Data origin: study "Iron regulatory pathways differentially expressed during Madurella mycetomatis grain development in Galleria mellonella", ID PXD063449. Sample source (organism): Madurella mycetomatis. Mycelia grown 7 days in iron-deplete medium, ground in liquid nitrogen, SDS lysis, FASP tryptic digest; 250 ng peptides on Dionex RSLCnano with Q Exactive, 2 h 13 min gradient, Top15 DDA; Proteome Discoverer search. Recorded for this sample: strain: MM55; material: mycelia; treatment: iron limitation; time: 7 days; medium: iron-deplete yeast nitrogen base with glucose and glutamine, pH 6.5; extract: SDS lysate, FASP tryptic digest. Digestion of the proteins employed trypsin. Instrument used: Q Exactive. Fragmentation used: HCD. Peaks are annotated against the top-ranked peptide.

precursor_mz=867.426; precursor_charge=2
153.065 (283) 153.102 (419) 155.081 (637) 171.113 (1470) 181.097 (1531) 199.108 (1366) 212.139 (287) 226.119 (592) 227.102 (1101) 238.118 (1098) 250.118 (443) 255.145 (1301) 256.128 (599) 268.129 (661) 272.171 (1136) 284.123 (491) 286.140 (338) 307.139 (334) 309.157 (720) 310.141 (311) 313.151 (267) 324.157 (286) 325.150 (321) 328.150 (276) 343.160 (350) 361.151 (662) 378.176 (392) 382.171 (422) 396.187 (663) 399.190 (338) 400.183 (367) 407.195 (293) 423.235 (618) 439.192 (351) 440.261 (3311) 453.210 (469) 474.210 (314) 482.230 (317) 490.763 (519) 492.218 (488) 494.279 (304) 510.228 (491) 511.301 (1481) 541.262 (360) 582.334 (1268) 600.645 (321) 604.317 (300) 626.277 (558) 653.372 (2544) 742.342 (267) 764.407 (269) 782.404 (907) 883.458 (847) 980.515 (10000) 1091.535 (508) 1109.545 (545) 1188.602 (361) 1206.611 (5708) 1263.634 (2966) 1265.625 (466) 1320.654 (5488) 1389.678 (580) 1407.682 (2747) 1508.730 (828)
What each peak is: 272.171 = y2+ +PR, 440.261 = y4+ +PA, 511.301 = y5+ +A, 582.334 = y6+ +A, 653.372 = y7+ +A, 782.404 = y8+ +E, 883.458 = y9+ +T, 980.515 = y10+ +P, 490.763 = y10++, 1109.545 = y11+ +E, 1206.611 = y12+ +P, 1263.634 = y13+ +G, 1320.654 = y14+ +G, 1407.682 = y15+ +S, 1508.730 = y16+ +T, 226.119 = b3+ +AGP, 255.145 = y2-NH3+, 423.235 = y4-NH3+, 494.279 = y5-NH3+, 764.407 = y8-H2O+, 1091.535 = y11-H2O+, 1188.602 = y12-H2O+, 1389.678 = y15-H2O+, 309.157 = b4-H2O+, 396.187 = b5-H2O+, 453.210 = b6-H2O+, 510.228 = b7-H2O+, 155.081 = internal GP, 171.113 = internal PT-CO, 181.097 = internal PT-H2O, 199.108 = internal PT, 227.102 = internal PE, 238.118 = internal GPT-H2O, 256.128 = internal GPT, 268.129 = internal PTS-H2O, 284.123 = internal GPE, 286.140 = internal PTS, 310.141 = internal EPT-H2O, 324.157 = internal PEP, 328.150 = internal EPT, 343.160 = internal GPTS, 399.190 = internal PTEA, 400.183 = internal PTSGG, 541.262 = internal PTEAAA
Best candidate: AGPTSGGPEPTEAAAPAPR
Conf.: 99%
Other candidates: none close
Monoisotopic mass: 1732.8380 Da
Source protein: Altered inheritance of mitochondria protein 21 (MMYC01_207690, A0A175VXC8)
Protein positions: 673-691
Residues whose order the peaks leave open: A1-P3, P16-A17, P18-R19